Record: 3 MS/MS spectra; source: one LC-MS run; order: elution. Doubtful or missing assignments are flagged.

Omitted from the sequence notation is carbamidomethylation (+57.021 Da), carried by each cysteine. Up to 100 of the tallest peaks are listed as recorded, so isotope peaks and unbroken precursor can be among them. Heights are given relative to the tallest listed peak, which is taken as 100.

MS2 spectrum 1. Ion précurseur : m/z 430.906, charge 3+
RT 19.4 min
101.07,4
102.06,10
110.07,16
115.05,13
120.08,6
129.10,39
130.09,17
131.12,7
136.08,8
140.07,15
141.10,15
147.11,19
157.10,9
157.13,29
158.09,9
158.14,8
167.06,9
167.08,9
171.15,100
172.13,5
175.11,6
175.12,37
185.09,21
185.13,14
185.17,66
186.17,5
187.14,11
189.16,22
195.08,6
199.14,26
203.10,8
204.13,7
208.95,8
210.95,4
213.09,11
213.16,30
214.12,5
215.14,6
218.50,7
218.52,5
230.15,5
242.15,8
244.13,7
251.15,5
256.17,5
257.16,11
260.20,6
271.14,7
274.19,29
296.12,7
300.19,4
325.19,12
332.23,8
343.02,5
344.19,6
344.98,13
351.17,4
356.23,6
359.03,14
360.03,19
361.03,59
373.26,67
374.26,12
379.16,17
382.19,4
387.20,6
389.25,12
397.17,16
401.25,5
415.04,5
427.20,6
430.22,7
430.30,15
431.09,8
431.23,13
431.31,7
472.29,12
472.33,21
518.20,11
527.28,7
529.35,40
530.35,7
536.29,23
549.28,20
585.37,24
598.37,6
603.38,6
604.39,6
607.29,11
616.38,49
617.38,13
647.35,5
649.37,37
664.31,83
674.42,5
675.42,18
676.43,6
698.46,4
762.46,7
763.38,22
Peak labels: 175.12 (y1 +R), 274.19 (y2 +V), 373.26 (y3 +V), 472.33 (y4 +V), 529.35 (y5 +G), 616.38 (y6 +S), 158.09 (y1-NH3), 257.16 (y2-NH3), 356.23 (y3-NH3), 598.37 (y6-H2O), 213.09 (b2-H2O), 102.06 (a1), 203.10 (a2), 244.13 (SGV internal), 256.17 (GVV internal), 387.20 (K(gg)SG internal), 431.23 (TK(gg)S internal), 374.26 (y3 M+1), 530.35 (y5 M+1), 617.38 (y6 M+1)
Peptide: ETTTK(gg)SGVVVR
Conf.: 0.95
PTMs: a diglycine remnant of ubiquitin on K5 | Chemical formula: C53H95N17O20 | Backbone bonds with an ion: 6 of 10 | Measured neutral mass: 1289.696 Da | Order taken from the database: E1-K5

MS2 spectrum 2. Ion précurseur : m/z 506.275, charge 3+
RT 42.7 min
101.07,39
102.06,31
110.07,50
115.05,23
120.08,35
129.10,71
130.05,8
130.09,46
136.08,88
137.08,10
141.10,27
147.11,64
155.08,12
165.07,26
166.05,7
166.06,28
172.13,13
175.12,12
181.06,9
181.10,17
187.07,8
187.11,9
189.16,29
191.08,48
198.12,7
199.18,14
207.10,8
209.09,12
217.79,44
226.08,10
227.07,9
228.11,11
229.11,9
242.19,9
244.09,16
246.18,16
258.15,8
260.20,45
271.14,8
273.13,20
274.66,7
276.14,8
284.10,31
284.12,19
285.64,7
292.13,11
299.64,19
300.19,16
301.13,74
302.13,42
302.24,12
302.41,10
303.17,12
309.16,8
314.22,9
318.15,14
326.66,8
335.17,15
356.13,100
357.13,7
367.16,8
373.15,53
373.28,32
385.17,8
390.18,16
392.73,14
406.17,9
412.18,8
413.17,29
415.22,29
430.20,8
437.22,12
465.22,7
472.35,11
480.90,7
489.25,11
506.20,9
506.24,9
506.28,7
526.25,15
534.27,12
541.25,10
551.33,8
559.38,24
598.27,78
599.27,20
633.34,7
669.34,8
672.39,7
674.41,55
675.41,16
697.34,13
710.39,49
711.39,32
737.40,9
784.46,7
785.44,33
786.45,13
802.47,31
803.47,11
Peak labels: 147.11 (y1 +K), 260.20 (y2 +I), 373.28 (y3 +L), 472.35 (y4 +V), 559.38 (y5 +S), 674.41 (y6 +D), 802.47 (y7 +Q), 129.10 (y1-H2O), 130.09 (y1-NH3), 242.19 (y2-H2O), 784.46 (y7-H2O), 785.44 (y7-NH3), 392.73 (y7-H2O^2), 209.09 (b2-H2O), 356.13 (b3-H2O), 598.27 (b4-H2O), 299.64 (b4-H2O^2), 697.34 (b5-H2O), 102.06 (a1), 506.28 (parent^3), 284.12 (DSV-H2O internal), 300.19 (SVL internal), 302.13 (DSV internal), 415.22 (DSVL internal), 430.20 (VQDS internal), 489.25 (M(ox)K(gg)V internal), 101.07 (imm(Q)), 357.13 (b3-H2O M+1), 599.27 (b4-H2O M+1), 675.41 (y6 M+1), 786.45 (y7-NH3 M+1), 803.47 (y7 M+1)
Peptide: EPM(ox)K(gg)VQDSVLIK
Conf.: 0.95
PTMs: oxidation on M3 and a diglycine remnant of ubiquitin on K4 | Chemical formula: C65H113N17O22S | Backbone bonds with an ion: 7 of 11 | Measured neutral mass: 1515.803 Da | Order taken from the database: E1-V5

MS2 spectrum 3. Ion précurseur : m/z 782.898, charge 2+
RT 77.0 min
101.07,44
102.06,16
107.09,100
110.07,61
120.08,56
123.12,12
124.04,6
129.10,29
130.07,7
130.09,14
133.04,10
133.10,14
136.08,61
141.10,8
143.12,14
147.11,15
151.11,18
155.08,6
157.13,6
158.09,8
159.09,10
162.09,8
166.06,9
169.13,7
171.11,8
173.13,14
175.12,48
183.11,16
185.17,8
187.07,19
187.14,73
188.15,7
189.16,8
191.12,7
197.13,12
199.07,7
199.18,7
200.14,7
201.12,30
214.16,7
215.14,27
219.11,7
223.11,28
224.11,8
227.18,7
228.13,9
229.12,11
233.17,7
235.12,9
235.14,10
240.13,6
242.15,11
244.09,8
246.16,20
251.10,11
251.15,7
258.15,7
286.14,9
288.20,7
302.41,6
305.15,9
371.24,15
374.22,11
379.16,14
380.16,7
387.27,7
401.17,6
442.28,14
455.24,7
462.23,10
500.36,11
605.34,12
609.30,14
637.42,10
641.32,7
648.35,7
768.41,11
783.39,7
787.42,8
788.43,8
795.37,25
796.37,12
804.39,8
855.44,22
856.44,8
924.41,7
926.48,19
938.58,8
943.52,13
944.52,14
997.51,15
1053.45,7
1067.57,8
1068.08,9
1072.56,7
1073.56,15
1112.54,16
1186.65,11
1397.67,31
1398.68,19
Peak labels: no assignments
Peptide: unknown
Measured neutral mass: 1563.781 Da

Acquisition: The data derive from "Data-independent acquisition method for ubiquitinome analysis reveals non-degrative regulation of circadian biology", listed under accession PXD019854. Species: Homo sapiens. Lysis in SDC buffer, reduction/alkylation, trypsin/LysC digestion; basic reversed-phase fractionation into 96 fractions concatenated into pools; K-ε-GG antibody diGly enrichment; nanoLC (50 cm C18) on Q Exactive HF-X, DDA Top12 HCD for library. Experimental condition: strain: U2OS; material: cells; treatment: MG132 (proteasome inhibitor); dose: 10 µM; time: 4 h; medium: DMEM with 10% fetal bovine serum; extract: diGly (K-ε-GG) antibody enrichment; fraction: pool P2. Peptides were produced with trypsin as the protease. MS2 fragmentation method: HCD.